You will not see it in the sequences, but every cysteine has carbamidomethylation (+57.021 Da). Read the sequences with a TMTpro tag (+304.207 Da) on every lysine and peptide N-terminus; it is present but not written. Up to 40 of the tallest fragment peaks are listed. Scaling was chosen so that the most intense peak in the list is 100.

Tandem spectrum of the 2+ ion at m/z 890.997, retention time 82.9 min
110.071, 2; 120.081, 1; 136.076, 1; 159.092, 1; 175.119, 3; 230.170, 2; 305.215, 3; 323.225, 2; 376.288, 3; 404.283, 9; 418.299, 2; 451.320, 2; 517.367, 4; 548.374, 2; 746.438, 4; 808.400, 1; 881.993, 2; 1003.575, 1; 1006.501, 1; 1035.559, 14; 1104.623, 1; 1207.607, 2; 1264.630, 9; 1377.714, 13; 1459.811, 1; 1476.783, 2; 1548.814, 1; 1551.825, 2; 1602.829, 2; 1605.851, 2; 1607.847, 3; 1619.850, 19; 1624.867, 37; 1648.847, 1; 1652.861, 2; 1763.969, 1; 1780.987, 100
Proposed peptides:
  VIGGDGSLTGANLFR [0.70]
  VIGGDGSLTGANIFR [0.25]
Mass alone cannot separate the I and L versions.
Measured neutral mass: 1779.979 Da
Fragment annotation under the best match:
mz,ion
175.119,y1
1035.559,y10
1207.607,y12
1264.630,y13
1377.714,y14
404.283,b1
517.367,b2
746.438,b5
1003.575,b8
1104.623,b9
1459.811,b13
376.288,a1
881.993,p-H2O++
1780.987,p
120.081,imm(F)
305.215,tag ion

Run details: Material from Rattus norvegicus was analysed. Recorded for this sample: material: hippocampus; time: young adult (8 weeks old at start); tmt mix: ethanol gavage and water gavage rats; fraction: 10. The protease used was trypsin. The instrument in this experiment was Q Exactive HF.